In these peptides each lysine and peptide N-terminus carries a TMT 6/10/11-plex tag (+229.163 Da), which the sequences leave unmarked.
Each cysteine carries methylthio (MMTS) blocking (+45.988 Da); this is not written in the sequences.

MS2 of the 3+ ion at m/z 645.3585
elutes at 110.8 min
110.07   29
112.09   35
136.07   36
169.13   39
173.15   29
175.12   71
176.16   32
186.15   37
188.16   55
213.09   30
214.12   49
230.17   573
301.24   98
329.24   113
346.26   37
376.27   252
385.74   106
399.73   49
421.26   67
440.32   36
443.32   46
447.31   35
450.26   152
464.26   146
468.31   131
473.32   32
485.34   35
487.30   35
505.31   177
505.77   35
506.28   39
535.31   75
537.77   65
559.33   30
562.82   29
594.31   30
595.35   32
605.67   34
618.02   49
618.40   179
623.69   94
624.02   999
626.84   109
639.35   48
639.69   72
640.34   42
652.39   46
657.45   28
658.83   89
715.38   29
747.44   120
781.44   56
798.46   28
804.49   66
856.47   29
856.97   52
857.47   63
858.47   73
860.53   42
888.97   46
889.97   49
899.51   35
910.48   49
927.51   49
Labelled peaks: 624.02 [prec-CH4SO(3+)]; 230.17 [tag ion]; 376.27 [y1]; 618.40 [y3]; 505.31 [y2]; 464.26 [b6(2+)]; 468.31 [b2-NH3]; 747.44 [y4]; 329.24 [b1]; 301.24 [a1]; 658.83 [b9(2+)]; 639.69 [prec-NH3(3+)]; 537.77 [b7(2+)]; 781.44 [b5-NH3]; 910.48 [b6-NH3]; 399.73 [b5(2+)]; 927.51 [b6]; 639.35 [prec-H2O(3+)]; 652.39 [b4-NH3]; 860.53 [y5]; 899.51 [a6]; 112.09 [imm. R-NH3]; 485.34 [b2]; 487.30 [y2-H2O]; 594.31 [b8(2+)]; 715.38 [b10(2+)]; 798.46 [b5]
Potential peptides: {"VRPSEEM[Oxidation]IELEK": "confident, 99%"}
Modifications: oxidation on M7
Monoisotopic mass: 1933.0596 Da
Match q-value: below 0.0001
Neutral mass: 1933.054 Da
Stretches of unproven order: P3-E5

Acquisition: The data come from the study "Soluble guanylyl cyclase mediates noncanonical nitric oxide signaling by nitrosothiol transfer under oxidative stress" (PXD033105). Species in the dataset: Mus musculus and Rattus norvegicus. Enzyme: trypsin. Measurements were performed with Q Exactive HF as the instrument.